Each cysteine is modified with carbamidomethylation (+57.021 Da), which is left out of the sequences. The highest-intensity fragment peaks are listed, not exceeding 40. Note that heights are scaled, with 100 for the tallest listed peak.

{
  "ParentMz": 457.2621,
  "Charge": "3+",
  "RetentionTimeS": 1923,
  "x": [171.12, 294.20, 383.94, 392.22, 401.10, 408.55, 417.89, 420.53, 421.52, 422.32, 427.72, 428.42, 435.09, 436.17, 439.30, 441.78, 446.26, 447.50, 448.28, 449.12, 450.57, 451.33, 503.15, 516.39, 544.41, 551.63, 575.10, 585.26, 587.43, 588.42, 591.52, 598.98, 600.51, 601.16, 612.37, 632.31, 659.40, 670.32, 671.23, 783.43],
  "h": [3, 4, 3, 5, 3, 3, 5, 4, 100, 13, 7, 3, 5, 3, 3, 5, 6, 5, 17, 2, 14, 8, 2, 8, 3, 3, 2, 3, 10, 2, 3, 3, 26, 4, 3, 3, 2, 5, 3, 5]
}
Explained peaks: 516.39 [y(4)]; 587.43 [y(5) +A]; 600.51 [y(11) 2+]; 171.12 [b(2) +AV]; 670.32 [b(7)]; 783.43 [b(8) +L]; 588.42 [y(5) M+1]; 671.23 [b(7) M+1]
Candidate: AVAELDALAQQIK
Posterior probability: 0.90
Close rivals: none found
Mods: none; Share of listed intensity explained: 20%; Observed mass: 1368.764 Da

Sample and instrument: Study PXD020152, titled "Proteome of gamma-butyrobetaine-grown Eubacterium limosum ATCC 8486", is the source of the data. Sample origin: Eubacterium limosum. Conditions of this sample: strain: ATCC 8486; genome: CP019962.1; material: cells; treatment: gamma-butyrobetaine as growth substrate; dose: 50 mM; medium: defined anaerobic low salt medium. Proteolytic enzyme: trypsin. The mass spectrometer used for acquisition was Orbitrap Fusion. Fragment masses are of low resolution, good to about 0.5 m/z.